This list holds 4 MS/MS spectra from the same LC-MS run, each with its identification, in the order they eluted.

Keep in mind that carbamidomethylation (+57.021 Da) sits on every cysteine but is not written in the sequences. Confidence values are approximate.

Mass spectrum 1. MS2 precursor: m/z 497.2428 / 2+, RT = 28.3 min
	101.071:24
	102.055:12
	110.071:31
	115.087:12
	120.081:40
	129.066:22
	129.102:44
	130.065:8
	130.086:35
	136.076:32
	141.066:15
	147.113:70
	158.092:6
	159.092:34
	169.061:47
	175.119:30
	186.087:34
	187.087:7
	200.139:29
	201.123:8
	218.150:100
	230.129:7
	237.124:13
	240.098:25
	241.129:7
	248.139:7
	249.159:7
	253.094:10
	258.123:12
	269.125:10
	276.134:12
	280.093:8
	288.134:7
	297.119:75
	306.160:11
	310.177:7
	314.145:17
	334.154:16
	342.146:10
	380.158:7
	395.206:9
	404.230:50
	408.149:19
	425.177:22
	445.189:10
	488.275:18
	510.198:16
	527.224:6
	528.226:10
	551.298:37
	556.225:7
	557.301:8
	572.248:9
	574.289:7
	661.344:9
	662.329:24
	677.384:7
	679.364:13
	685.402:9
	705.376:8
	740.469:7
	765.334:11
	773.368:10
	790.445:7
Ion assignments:
mz,ion
147.113,y1
218.150,y2
404.230,y3
551.298,y4
129.102,y1-18
130.086,y1-17
200.139,y2-18
201.123,y2-17
662.329,y5-17
169.061,b2-18
297.119,b3-18
425.177,b4-18
572.248,b5-18
102.055,a1
158.092,internal-GQ-28
186.087,internal-GQ
230.129,internal-WA-28
248.139,internal-QF-28
258.123,internal-WA
276.134,internal-QF
306.160,internal-FW-28
314.145,internal-GQQ
334.154,internal-FW
101.071,immonium Q
120.081,immonium F
159.092,immonium W
Possible peptides:
1. EGQQFWAK	0.99
Mass error: -0.5 ppm; Cleavages seen: 4 of 7

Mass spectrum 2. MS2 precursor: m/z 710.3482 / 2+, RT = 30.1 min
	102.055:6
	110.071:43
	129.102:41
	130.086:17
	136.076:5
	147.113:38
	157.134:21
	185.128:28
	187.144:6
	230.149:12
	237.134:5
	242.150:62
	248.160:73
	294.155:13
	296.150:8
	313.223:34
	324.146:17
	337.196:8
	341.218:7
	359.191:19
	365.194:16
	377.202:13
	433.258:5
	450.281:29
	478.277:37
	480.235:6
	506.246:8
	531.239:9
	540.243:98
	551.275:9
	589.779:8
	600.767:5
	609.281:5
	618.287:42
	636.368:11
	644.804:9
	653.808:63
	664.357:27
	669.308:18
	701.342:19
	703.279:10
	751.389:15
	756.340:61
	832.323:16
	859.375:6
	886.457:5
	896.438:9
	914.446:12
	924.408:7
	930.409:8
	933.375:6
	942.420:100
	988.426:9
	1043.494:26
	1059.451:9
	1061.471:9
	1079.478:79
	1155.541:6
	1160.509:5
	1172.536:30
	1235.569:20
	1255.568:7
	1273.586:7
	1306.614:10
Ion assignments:
mz,ion
147.113,y1
248.160,y2
377.202,y3
506.246,y4
669.308,y5
756.340,y6
942.420,y7
1079.478,y8
540.243,y8(2+)
589.779,y9(2+)
1235.569,y10
618.287,y10(2+)
1306.614,y11
653.808,y11(2+)
185.128,b2
242.150,b3
341.218,b4
478.277,b5
664.357,b6
751.389,b7
914.446,b8
1043.494,b9
1172.536,b10
1273.586,b11
129.102,y1-18
130.086,y1-17
230.149,y2-18
359.191,y3-18
924.408,y7-18
1061.471,y8-18
531.239,y8-18(2+)
609.281,y10-18(2+)
644.804,y11-18(2+)
896.438,b8-18
1255.568,b11-18
157.134,a2
313.223,a4
450.281,a5
886.457,a8
701.342,precursor-18(2+)
237.134,internal-VH
294.155,internal-GVH
296.150,internal-HW-28
324.146,internal-HW
365.194,internal-AGVH
480.235,internal-GVHW
102.055,immonium E
110.071,immonium H
136.076,immonium Y
Possible peptides:
1. IAGVHWSYEETK	0.99
Mass error: -0.8 ppm; Cleavages seen: 11 of 11

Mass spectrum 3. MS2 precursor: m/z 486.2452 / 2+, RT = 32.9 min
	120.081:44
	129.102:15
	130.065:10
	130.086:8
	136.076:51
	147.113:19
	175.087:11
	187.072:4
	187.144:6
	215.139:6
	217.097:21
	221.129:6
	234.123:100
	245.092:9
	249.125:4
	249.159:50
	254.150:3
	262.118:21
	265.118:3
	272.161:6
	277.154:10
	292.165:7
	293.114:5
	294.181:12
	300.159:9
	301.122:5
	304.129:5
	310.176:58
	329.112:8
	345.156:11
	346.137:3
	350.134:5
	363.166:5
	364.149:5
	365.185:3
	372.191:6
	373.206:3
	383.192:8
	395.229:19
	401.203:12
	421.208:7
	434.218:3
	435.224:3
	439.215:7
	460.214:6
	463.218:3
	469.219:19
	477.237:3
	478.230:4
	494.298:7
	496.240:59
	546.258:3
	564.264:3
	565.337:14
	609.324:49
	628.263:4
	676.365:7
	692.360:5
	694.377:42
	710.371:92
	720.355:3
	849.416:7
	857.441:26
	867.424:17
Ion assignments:
mz,ion
147.113,y1
310.176,y2
439.215,y3
496.240,y4
609.324,y5
710.371,y6
857.441,y7
262.118,b2
363.166,b3
129.102,y1-18
130.086,y1-17
292.165,y2-18
421.208,y3-18
478.230,y4-18
692.360,y6-18
245.092,b2-17
345.156,b3-18
346.137,b3-17
234.123,a2
477.237,precursor-18(2+)
187.072,internal-GE
187.144,internal-TL-28
215.139,internal-TL
221.129,internal-FT-28
249.125,internal-FT
254.150,internal-TLG-18
265.118,internal-EY-28
272.161,internal-TLG
293.114,internal-EY
350.134,internal-GEY
401.203,internal-TLGE
463.218,internal-LGEY
120.081,immonium F
136.076,immonium Y
Possible peptides:
1. NFTLGEYK	0.99
Mass error: -0.2 ppm; Cleavages seen: 7 of 7

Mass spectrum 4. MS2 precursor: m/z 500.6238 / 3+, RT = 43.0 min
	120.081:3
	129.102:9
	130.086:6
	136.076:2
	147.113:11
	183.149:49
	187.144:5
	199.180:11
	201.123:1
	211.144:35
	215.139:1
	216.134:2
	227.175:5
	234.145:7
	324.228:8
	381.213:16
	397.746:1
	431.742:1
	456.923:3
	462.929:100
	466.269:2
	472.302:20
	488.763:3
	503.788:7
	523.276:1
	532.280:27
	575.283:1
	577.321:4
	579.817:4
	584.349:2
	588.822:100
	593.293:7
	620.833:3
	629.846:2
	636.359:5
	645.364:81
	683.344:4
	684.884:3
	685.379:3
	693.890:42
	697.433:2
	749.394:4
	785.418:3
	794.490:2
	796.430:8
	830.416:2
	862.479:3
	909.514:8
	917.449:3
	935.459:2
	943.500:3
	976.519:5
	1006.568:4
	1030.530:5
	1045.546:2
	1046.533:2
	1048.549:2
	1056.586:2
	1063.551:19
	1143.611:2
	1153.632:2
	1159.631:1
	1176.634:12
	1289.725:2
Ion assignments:
mz,ion
147.113,y1
234.145,y2
381.213,y3
593.293,y5
749.394,y6
862.479,y7
431.742,y7(2+)
976.519,y8
488.763,y8(2+)
1063.551,y9
532.280,y9(2+)
1176.634,y10
588.822,y10(2+)
1289.725,y11
645.364,y11(2+)
693.890,y12(2+)
462.929,y12(3+)
211.144,b2
324.228,b3
129.102,y1-18
130.086,y1-17
216.134,y2-18
575.283,y5-18
1045.546,y9-18
1046.533,y9-17
523.276,y9-18(2+)
579.817,y10-18(2+)
636.359,y11-18(2+)
684.884,y12-18(2+)
685.379,y12-17(2+)
183.149,a2
199.180,internal-LL-28
201.123,internal-LS
227.175,internal-LL
120.081,immonium F
Possible peptides:
1. LPLLSNIRPDFSK	0.99
Mass error: -0.8 ppm; Cleavages seen: 11 of 12

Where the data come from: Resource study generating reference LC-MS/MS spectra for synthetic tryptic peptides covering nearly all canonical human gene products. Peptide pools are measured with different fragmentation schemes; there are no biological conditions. Sample conditions: run type: standard. Ions fragmented via HCD. These are synthetic peptides, not a digest.